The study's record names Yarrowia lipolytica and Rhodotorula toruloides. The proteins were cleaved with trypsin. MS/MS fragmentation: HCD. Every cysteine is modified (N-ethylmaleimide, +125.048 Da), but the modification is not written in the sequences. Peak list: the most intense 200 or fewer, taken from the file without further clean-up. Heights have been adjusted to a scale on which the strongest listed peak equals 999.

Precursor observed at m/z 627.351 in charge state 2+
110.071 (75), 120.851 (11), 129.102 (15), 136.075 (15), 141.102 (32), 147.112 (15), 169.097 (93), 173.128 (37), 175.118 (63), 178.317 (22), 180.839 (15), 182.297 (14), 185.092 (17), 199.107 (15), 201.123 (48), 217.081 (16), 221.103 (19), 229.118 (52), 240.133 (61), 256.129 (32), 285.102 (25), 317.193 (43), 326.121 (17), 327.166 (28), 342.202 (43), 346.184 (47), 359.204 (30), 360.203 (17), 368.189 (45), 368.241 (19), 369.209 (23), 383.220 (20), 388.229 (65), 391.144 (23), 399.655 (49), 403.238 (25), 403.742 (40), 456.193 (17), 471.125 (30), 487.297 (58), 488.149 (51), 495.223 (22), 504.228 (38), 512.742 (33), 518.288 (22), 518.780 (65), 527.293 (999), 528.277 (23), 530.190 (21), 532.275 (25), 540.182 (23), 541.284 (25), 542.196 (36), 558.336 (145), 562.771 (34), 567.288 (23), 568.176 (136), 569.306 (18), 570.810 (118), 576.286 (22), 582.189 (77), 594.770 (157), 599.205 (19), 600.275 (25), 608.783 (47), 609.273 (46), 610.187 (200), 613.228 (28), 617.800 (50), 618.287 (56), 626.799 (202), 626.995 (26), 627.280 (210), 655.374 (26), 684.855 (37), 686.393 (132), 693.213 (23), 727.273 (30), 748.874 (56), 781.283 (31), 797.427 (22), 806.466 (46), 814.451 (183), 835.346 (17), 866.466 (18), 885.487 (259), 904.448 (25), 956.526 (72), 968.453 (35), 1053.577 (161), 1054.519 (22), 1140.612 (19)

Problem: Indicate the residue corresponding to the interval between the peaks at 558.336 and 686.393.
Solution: A gap of 128.057 fits glutamine (Q), residue mass 128.059.

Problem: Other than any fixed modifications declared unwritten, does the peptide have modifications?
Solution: No reportable modification.

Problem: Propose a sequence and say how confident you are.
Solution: ISPAAQQAVAAAR
Estimated confidence: 99%

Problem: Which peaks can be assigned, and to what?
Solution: int. PA-CO (141.10) | int. PA (169.10) | a2 (173.13) | y1 (175.12) | int. SP (185.09) | b2 (201.12) | int. PAA (240.13) | int. SPA (256.13) | y3 (317.19) | int. SPAA (327.17) | int. PAAQ (368.19) | b4 (369.21) | y4 (388.23) | y5 (487.30) | y11-NH3++ (518.78) | y11++ (527.29) | y6 (558.34) | int. PAAQQA (567.29) | y12++ (570.81) | y7 (686.39) | y8-NH3 (797.43) | y8 (814.45) | b9 (866.47) | y9 (885.49) | y10 (956.53) | y11 (1053.58) | y12 (1140.61)

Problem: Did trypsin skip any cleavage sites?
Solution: No missed sites.